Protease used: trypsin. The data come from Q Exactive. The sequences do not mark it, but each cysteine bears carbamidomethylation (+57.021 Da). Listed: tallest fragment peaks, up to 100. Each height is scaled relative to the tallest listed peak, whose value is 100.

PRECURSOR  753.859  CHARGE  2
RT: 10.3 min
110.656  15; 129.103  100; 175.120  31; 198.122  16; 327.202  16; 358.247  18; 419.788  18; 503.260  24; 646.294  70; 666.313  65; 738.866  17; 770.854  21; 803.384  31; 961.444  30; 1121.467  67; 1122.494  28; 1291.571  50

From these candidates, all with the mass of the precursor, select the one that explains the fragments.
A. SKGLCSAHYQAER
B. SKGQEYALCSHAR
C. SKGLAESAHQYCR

A
Matched b and y ion counts: 8 for A, 3 for B and 4 for C.

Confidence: near certain
Fragment ions:
  175.120 y1
  503.260 y4
  666.313 y5
  803.384 y6
  961.444 y8
  1121.467 y9
  1291.571 y11
  646.294 y11²⁺
  198.122 b2-H2O